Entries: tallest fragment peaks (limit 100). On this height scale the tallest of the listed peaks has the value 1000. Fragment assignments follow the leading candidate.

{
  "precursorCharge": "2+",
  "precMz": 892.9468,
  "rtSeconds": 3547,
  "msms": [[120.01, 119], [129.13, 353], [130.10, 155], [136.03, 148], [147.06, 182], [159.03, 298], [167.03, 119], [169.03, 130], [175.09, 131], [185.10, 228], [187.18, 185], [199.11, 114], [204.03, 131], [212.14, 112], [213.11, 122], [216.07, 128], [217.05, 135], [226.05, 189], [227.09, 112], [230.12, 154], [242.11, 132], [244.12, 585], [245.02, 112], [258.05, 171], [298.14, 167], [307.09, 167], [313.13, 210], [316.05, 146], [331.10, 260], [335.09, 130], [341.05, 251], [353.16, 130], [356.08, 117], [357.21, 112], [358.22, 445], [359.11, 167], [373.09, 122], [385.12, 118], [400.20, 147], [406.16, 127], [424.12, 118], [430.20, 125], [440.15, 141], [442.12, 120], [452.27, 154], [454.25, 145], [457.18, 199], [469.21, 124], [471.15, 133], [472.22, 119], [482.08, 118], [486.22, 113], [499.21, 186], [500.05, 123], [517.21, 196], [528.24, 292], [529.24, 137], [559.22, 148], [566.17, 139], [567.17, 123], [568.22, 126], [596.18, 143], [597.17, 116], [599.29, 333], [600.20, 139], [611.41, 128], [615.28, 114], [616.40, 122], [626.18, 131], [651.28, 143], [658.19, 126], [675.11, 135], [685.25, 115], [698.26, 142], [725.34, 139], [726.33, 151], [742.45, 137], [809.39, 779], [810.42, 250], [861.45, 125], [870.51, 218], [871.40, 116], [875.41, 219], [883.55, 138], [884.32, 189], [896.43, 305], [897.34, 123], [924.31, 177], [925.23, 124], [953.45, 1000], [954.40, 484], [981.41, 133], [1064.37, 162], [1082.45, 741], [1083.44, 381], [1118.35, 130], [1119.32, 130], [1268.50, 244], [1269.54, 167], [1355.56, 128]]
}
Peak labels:
129.13 → y_1-H2O
147.06 → y_1
169.03 → b_2-H2O
226.05 → y_2-H2O
244.12 → y_2
298.14 → b_3-H2O
316.05 → b_3
341.05 → y_3-NH3
358.22 → y_3
430.20 → b_4
457.18 → y_4
499.21 → b_5-H2O
517.21 → b_5
528.24 → y_5
529.24 → y_5 13C
599.29 → y_6
600.20 → y_6 13C
685.25 → b_6-H2O
809.39 → y_8
810.42 → y_8 13C
896.43 → y_9
897.34 → y_9 13C
953.45 → y_10
954.40 → y_10 13C
1082.45 → y_11
1083.44 → y_11 13C
1268.50 → y_12
1269.54 → y_12 13C
1355.56 → y_13
Ranked matches: {"VSENSWEGSPIAAVNPK": "firm"}
Formula: C78H121N21O27 | Mass error: +2.8 ppm | Bond coverage: 13 of 16 | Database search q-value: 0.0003 | Protein match: Coronin (A0A913Y1F7) | Taxon: Exaiptasia diaphana | Residues whose order the peaks leave open: V1-E3, P10-I11

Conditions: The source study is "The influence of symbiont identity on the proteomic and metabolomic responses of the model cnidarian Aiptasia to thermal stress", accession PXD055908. The sample was taken from Exaiptasia diaphana. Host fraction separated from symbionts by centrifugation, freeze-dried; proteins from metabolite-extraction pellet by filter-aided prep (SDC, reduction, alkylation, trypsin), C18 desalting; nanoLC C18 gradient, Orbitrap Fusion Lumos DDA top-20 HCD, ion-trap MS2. Sample details: material: host tissue fraction (symbionts removed). Digest: trypsin. Recorded with HCD fragmentation (instrument: Orbitrap Fusion Lumos). Expect fragment mass errors of up to 0.5 m/z.